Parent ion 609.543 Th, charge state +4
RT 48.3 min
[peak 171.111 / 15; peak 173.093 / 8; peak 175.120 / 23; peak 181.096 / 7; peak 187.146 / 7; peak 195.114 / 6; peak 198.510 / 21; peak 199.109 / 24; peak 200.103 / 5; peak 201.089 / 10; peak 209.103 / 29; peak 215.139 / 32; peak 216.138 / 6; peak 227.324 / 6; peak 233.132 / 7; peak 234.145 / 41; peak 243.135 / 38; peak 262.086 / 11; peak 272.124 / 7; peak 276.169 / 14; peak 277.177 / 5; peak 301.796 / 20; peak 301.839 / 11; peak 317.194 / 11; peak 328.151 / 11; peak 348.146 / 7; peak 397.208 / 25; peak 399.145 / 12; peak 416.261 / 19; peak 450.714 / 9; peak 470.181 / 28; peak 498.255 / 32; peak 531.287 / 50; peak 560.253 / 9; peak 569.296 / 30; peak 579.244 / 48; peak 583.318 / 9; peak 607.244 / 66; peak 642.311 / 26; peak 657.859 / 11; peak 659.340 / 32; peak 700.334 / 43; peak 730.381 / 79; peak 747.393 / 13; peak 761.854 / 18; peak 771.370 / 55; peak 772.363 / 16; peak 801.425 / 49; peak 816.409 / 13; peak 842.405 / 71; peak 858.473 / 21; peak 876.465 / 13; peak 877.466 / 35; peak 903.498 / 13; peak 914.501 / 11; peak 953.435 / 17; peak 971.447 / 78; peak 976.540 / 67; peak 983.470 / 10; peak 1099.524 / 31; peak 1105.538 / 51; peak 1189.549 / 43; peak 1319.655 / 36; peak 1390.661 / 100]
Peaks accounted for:
  234.145 y2 +SK
  397.208 y3 +Y
  199.109 y3(2+)
  498.255 y4 +T
  569.296 y5 +A
  700.334 y6 +M
  771.370 y7 +A
  842.405 y8 +A
  971.447 y9 +E
  1099.524 y10 +K
  659.340 y12(2+) +AF
  262.086 b2 +TC(+57.02)
  399.145 b3 +H
  470.181 b4 +A
  607.244 b5 +H
  1189.549 b11
  216.138 y2-18
  953.435 y9-18
  450.714 b8-18(2+)
  579.244 a5
  272.124 internal-AEA
Best match: TC(+57.02)HAHPTLAEAFKEAAMATYSK - confident
Elemental formula: C106H163N29O33S2; Intensity explained: 42%; Bonds covered: 15 of 21; Source protein: Dihydrolipoyl dehydrogenase (SMACR_08297, A0A8S8ZJB7); Protein positions: 479-500; Species: Sordaria macrospora; Precursor neutral mass: 2434.143 Da; Order taken from the database: T1-C2, P6-E10, S21-K22
Looks chimeric with: VKADRDESSPYAAMLAAQDVAAR [z=4] - y1 175.120, y3 317.194, y4 416.261, y5 531.287, y7 730.381, y8 801.425, y9 914.501, b13 1390.661

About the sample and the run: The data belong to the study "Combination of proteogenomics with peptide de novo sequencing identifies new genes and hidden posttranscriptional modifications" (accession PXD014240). In terms of species, the sample is from Sordaria macrospora. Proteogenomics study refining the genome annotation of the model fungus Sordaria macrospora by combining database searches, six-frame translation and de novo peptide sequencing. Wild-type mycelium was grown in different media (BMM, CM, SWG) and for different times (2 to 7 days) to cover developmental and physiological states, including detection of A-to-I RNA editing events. The sample: strain: R19027 (wild type); genotype: wild type; genome: PRJNA391581; material: mycelium; time: 7 days; medium: BMM liquid medium; method: trypsin digestion, pH 8. Peptides were produced with trypsin as the protease.